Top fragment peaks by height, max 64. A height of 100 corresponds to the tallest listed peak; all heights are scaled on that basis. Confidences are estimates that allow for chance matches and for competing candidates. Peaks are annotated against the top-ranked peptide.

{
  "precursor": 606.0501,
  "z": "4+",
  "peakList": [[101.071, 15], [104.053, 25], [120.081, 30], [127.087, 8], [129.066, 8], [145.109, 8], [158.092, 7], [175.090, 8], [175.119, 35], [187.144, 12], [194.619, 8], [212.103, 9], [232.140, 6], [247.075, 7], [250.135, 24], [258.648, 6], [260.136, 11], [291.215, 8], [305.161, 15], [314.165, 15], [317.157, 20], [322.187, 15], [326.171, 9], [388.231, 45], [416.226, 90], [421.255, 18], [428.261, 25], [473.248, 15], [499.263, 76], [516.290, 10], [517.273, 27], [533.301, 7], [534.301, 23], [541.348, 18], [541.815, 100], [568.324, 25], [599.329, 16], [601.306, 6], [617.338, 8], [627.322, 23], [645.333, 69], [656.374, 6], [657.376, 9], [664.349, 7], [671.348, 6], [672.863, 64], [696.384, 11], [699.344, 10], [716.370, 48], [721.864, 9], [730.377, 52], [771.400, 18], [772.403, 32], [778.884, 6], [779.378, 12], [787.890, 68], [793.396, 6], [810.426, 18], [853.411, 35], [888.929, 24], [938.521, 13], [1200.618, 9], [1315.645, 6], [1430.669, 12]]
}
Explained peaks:
ion	m/z
y1 +R	175.12
y2 +F	322.19
y3 +V	421.26
y4 +F	568.32
y5 +Q	696.38
y6 +N	810.43
y7^2+ +K[iTRAQ4plex]	541.82
y8^2+ +D	599.33
y9^2+ +F	672.86
y10^2+ +D	730.38
y11^2+ +D	787.89
y12^2+ +M	853.41
y13^2+ +A	888.93
b1 +[iTRAQ4plex]-D	260.14
b2 +G	317.16
b3 +V	416.23
b4 +T	517.27
b5 +Q	645.33
b6 +A	716.37
y1-NH3	158.09
y2-NH3	305.16
y6-NH3	793.40
y7-NH3^2+	533.30
y9-NH3^2+	664.35
y10-NH3^2+	721.86
y11-H2O^2+	778.88
y11-NH3^2+	779.38
b4-H2O	499.26
b5-H2O	627.32
b6-NH3	699.34
a1	232.14
a3	388.23
a5	617.34
MD internal	247.08
Imm-Q	101.07
Imm-M	104.05
Imm-F	120.08
tag ion	145.11
Possible sequences:
- [iTRAQ4plex]-DGVTQAMDDFDK[iTRAQ4plex]NQFVFR (prob. 0.99)
Modified residues: an iTRAQ 4-plex tag on the N-terminus and an iTRAQ 4-plex tag on K12; Chemical formula: C101[13C]6H161N27[15N]2O33S; Precursor error: +1.6 ppm; Cleavages seen: 17 of 17; Source protein: Ciliary microtubule inner protein 2A (Cimip2a, Q9D4K5); Organism: Mus musculus; Measured neutral mass: 2420.171 Da; Residues whose order the peaks leave open: none

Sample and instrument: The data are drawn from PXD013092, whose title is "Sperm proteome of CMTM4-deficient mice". The sample was taken from Mus musculus. Proteolytic enzyme: trypsin. The spectra were recorded on Q Exactive.